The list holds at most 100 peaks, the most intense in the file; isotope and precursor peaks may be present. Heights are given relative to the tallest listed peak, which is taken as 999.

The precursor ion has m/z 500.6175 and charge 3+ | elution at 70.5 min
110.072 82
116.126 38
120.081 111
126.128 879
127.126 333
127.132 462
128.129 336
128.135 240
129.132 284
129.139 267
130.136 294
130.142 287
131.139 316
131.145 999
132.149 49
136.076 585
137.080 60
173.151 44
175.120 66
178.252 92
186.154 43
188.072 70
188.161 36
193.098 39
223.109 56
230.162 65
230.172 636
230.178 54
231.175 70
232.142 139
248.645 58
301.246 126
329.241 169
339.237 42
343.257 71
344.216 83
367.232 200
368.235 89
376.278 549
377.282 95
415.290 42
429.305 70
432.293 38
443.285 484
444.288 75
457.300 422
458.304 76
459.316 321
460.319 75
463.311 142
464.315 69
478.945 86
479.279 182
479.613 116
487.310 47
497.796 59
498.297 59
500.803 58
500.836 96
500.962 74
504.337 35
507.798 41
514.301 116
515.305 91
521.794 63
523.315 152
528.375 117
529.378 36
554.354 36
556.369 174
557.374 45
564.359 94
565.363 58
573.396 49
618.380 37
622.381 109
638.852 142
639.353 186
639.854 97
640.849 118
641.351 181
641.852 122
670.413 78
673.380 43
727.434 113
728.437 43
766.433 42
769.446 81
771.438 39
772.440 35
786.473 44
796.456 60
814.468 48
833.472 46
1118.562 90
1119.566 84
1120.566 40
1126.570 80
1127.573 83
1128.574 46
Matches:
  [+229.1629]-VNINGSYM[+15.9949]K[+229.1629] 99%
PTMs: a TMT 6/10/11-plex tag on the N-terminus, oxidation on M8 and a TMT 6/10/11-plex tag on K9
Molecular formula: C60[13C]8H112N14[15N]2O19S
Theoretical neutral mass: 1498.8219 Da
Explained intensity: 64%
Backbone bonds with an ion: 8 of 8
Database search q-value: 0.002
From protein: IMP dehydrogenase (Dhaf_3214, B8G1I1)
Location: 395-403
Taxon: Desulfitobacterium hafniense
Measured neutral mass: 1498.831 Da
What each peak is: 131.145 (reporter ion), 126.128 (reporter ion), 230.172 (tag ion), 136.076 (immonium Y), 376.278 (y1), 443.285 (b2), 127.132 (reporter ion), 128.129 (reporter ion), 127.126 (reporter ion), 459.316 (y2-CH4SO), 131.139 (reporter ion), 130.136 (reporter ion), 130.142 (reporter ion), 129.132 (reporter ion), 129.139 (reporter ion), 128.135 (reporter ion), 556.369 (b3), 329.241 (b1), 523.315 (y2), 301.246 (a1), 528.375 (a3), 727.434 (b5), 622.381 (y3-CH4SO), 377.282 (y1+i), 670.413 (b4), 444.288 (b2+i), 460.319 (y2-CH4SO+i), 231.175 (tag ion+i), 796.456 (b6-H2O), 137.080 (immonium Y+i), 132.149 (reporter ion+i), 814.468 (b6), 557.374 (b3+i), 786.473 (a6), 728.437 (b5+i), 415.290 (a2), 766.433 (y5-CH4SO), 529.378 (a3+i)

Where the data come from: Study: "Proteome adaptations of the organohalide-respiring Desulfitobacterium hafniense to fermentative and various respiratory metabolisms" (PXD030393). Organism: Desulfitobacterium hafniense DCB-2. Conditions of this sample: strain: DCB-2; material: cells; extract: OFF-Gel peptide fraction; fraction: 12. The proteins had been digested by trypsin. Instrument = Orbitrap Fusion Lumos; fragmentation = HCD.